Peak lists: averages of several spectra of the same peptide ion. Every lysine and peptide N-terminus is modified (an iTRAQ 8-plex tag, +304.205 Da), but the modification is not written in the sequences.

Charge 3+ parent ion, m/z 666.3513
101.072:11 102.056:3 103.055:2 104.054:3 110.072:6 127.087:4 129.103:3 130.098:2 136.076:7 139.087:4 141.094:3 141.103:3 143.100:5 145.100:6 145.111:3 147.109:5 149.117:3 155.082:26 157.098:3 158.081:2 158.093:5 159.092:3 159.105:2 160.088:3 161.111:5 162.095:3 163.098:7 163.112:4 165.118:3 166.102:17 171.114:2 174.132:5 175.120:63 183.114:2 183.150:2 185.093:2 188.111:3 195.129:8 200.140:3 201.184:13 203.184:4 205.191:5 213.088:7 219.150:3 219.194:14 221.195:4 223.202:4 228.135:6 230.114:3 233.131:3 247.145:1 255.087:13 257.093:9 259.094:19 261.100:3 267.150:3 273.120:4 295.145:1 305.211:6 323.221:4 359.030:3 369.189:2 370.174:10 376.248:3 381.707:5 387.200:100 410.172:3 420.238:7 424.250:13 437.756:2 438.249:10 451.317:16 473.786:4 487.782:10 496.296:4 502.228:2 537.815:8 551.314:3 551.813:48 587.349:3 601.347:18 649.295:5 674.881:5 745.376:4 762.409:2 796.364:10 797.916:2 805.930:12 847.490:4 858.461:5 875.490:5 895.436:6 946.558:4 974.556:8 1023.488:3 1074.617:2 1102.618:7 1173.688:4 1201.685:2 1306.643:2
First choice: DREGIVQVFFDPDR (very strong)
Mods: only the fixed ones
Calculated mass: 1996.0321 Da
From protein: Aspartate--tRNA ligase (aspS, P21889)
Residues: 40-53
Organism: Escherichia coli
Marked peaks:
387.200: y3
175.120: y1
551.813: b7²⁺
601.347: b8²⁺
805.930: b11²⁺
101.072: immonium Q
370.174: y3-NH3
487.782: b6²⁺
796.364: y6
438.249: b5²⁺
974.556: b6
420.238: b1
213.088: int. DP
1102.618: b7
305.211: whole tag
228.135: int. VQ
895.436: y7
875.490: b5
674.881: b9²⁺
649.295: y5
381.707: b4²⁺
858.461: b5-NH3
158.093: y1-NH3
745.376: b4-NH3
847.490: a5
946.558: a6
273.120: y2-NH3
1173.688: a8
267.150: int. FF-CO
102.056: immonium E
1023.488: y8
219.150: int. VF-CO
200.140: int. VQ-CO
410.172: int. FFD
502.228: y4
1201.685: b8
1074.617: a7
185.093: int. DP-CO
762.409: b4
369.189: y3-H2O
171.114: int. GI
247.145: int. VF
295.145: int. FF

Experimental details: This sample is of Escherichia coli origin. MS2 fragmentation method: HCD.